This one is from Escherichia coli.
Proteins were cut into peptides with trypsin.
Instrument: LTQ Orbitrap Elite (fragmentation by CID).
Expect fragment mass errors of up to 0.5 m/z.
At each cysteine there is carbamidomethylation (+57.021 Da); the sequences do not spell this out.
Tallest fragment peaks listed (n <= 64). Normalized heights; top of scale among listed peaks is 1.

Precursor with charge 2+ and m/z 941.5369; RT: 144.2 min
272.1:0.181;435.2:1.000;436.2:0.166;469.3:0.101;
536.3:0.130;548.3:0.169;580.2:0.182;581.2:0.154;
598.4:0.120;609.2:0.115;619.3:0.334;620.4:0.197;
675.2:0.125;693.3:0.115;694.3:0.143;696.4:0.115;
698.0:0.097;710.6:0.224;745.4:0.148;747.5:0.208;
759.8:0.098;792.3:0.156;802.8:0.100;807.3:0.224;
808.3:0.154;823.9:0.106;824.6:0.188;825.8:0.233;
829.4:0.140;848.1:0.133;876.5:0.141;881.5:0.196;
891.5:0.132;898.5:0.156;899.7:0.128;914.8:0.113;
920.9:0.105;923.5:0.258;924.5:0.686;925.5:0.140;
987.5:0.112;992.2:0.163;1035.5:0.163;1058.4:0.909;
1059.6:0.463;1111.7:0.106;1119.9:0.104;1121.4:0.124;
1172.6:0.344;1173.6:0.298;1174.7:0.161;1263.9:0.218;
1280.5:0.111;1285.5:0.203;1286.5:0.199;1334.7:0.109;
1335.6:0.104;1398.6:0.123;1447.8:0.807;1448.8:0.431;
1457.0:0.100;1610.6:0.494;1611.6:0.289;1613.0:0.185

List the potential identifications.
NALQGLLNPITQAIYPR
ID confidence: 99%

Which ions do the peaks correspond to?
272.1 y2; 435.2 y3; 548.3 y4; 619.3 y5; 747.5 y6; 1058.4 y9; 1172.6 y10; 1285.5 y11; 1398.6 y12; 792.3 y14++; 710.6 b7; 824.6 b8; 1334.7 b13; 1447.8 b14; 1610.6 b15; 580.2 b6-NH3; 693.3 b7-NH3; 807.3 b8-NH3; 436.2 y3 isotope; 1059.6 y9 isotope; 1173.6 y10 isotope; 1286.5 y11 isotope; 1335.6 b13 isotope; 1448.8 b14 isotope; 1611.6 b15 isotope

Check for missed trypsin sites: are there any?
No missed sites.

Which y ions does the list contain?
y2, y3, y4, y5, y6, y9, y10, y11, y12 and y14.